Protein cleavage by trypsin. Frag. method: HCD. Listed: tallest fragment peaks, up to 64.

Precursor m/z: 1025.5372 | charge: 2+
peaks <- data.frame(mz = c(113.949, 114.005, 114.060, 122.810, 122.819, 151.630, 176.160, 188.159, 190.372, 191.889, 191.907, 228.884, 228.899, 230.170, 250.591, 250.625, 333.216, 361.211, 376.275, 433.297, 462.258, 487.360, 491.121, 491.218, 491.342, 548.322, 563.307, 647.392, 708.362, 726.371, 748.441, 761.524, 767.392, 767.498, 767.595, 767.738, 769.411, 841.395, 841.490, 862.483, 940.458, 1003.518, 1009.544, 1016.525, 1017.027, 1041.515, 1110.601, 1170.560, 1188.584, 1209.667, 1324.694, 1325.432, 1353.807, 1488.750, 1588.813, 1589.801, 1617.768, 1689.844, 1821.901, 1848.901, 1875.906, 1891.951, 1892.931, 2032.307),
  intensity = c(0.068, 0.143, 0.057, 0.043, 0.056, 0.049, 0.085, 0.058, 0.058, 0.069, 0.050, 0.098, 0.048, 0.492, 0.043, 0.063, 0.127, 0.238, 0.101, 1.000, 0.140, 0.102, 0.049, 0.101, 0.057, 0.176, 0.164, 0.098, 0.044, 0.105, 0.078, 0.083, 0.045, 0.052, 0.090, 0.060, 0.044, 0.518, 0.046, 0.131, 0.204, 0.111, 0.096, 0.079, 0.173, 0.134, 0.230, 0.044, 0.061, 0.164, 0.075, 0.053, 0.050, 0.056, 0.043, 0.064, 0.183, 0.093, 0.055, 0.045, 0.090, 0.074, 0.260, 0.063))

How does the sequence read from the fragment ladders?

Taking the precursor at m/z 1025.5372 with its charge of 2+, we get a neutral mass of 2049.060 Da.

y series from the C-terminal end, starting value H2O + H+ (19.018):
y1 376.275: +357.257 = K(+229.16)
y2 433.297: +57.022 = G
y3 548.322: +115.025 = D
y4 647.392: +99.070 = V
y5 748.441: +101.049 = T
y6 862.483: +114.042 = N
y7 1009.544: +147.061 = F
y8 1110.601: +101.057 = T
y9 1209.667: +99.066 = V
y10 1324.694: +115.027 = D
y12 1588.813: +264.119 = maybe T + Y; order not shown
y13 1689.844: +101.031 = T
The whole peptide (MH+) lies 360.22 above the last y ion, matching M with the terminal +229.16

In the b series, reading runs from the N-terminus and begins at a proton (1.007):
b1 361.211: +360.204 = M with the terminal +229.16
b2 462.258: +101.047 = T
b3 563.307: +101.049 = T
b4 726.371: +163.064 = Y
b5 841.395: +115.024 = D
b6 940.458: +99.063 = V
b7 1041.515: +101.057 = T
b8 1188.584: +147.069 = F
b(n) 1617.768: +429.184 = an unresolved gap
End of the b ladder to MH+ - H2O: 414.29 = maybe G + K(+229.16); order not shown

Match = [+229.1629]-MTTYDVTFNTVDGK[+229.1629], mass (calc.) = 2049.049 Da.

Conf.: 99%
Fragment annotation: 376.275 y1 | 433.297 y2 | 548.322 y3 | 647.392 y4 | 748.441 y5 | 862.483 y6 | 1009.544 y7 | 1110.601 y8 | 1209.667 y9 | 1324.694 y10 | 1588.813 y12 | 1689.844 y13 | 361.211 b1 | 462.258 b2 | 563.307 b3 | 726.371 b4 | 841.395 b5 | 940.458 b6 | 1041.515 b7 | 1188.584 b8 | 1617.768 b12 | 708.362 b4-18 | 1170.560 b8-18 | 333.216 a1 | 1016.525 precursor-18^2 | 1017.027 precursor-17^2 | 230.170 tag ion